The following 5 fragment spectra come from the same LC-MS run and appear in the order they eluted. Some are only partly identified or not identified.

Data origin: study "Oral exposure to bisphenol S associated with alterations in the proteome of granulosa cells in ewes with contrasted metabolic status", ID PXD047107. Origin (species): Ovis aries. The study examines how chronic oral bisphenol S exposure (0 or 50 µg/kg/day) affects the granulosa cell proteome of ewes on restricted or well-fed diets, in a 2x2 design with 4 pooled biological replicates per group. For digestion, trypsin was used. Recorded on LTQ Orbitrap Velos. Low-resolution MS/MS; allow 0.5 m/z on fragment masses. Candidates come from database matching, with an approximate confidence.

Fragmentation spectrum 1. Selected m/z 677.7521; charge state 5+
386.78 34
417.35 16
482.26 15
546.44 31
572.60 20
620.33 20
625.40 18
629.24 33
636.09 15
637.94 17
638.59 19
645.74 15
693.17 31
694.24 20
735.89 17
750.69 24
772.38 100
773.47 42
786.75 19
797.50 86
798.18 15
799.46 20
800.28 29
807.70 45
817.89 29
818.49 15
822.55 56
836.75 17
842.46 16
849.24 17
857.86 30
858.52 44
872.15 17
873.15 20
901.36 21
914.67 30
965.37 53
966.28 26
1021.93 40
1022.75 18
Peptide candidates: none found

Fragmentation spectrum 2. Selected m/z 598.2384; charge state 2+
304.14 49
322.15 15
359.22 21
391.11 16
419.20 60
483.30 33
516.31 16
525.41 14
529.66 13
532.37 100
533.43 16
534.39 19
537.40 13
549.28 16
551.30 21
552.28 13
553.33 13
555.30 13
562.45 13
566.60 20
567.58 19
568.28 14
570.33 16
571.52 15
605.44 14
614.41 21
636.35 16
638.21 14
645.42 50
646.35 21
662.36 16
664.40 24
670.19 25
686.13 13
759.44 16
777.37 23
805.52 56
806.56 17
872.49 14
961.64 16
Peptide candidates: {"TSDDSSSPDER": "tentative, 50%"}
Fragment matches:
b3 or y2: 304.14
a4: 391.11
y3 or b4: 419.20
y4: 516.31
y7: 777.37

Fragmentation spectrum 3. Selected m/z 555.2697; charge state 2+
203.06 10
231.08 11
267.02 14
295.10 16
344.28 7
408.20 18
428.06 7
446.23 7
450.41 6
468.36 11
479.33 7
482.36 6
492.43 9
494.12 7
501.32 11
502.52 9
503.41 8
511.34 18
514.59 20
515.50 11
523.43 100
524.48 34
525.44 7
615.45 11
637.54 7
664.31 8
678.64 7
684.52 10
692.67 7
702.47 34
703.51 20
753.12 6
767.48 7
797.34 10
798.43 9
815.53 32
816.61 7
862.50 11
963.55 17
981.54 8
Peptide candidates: no confident match

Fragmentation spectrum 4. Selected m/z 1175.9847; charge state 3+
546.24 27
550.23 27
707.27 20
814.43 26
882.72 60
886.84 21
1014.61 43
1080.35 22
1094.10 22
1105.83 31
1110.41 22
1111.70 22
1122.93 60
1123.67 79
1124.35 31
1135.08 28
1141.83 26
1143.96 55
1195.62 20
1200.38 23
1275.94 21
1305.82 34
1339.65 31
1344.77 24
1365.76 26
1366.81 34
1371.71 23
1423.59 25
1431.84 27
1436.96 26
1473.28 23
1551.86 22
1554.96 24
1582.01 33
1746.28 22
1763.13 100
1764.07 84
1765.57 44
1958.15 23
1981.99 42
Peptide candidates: none found

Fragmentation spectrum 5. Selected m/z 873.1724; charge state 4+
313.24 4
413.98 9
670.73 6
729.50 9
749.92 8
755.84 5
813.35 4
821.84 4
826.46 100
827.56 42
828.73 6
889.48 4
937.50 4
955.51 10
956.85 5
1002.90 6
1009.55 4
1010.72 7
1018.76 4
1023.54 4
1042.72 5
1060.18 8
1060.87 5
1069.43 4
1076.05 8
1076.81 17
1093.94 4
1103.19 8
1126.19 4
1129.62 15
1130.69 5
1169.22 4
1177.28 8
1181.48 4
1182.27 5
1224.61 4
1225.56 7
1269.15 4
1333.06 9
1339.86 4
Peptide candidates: none found